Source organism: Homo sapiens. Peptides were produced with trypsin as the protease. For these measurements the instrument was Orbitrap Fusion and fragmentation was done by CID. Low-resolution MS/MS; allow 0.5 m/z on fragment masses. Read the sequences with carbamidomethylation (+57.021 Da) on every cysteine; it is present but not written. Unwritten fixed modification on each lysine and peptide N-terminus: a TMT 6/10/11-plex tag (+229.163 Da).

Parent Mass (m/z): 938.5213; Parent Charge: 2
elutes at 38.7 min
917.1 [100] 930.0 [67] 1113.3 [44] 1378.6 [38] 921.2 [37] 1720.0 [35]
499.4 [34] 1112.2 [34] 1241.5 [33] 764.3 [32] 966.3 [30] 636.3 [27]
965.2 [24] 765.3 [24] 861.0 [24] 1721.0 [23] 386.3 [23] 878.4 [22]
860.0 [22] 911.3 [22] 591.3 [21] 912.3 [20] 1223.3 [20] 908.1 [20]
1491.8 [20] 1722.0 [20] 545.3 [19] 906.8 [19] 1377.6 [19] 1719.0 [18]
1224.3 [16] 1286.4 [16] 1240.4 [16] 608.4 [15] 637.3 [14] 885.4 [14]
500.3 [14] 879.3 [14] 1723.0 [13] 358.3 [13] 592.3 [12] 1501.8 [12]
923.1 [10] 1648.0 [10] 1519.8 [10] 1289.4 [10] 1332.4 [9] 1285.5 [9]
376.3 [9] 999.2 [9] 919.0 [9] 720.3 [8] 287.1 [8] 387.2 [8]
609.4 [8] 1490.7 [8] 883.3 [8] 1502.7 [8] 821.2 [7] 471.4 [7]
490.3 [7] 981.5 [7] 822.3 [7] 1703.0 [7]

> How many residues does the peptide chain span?
Residue count: 13.

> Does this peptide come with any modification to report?
No modification to report.

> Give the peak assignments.
287.1 (b1), 358.3 (a2 or y1-H2O), 376.3 (y1), 386.3 (b2), 387.2 (b2 M+1), 471.4 (a3), 490.3 (y2), 499.4 (b3), 500.3 (b3 M+1), 591.3 (y3), 608.4 (a4), 636.3 (b4), 637.3 (b4 M+1), 720.3 (y4), 764.3 (b5), 821.2 (y5), 878.4 (y6), 879.3 (y6 M+1), 883.3 (a6), 911.3 (b6), 965.2 (y7), 981.5 (b7-NH3), 1112.2 (y8), 1240.4 (y9), 1285.5 (b10), 1377.6 (y10), 1490.7 (y11)

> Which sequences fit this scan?
GVLHQFSGTETNK (confidence 0.99)

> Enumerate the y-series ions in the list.
y1, y2, y3, y4, y5, y6, y7, y8, y9, y10 and y11.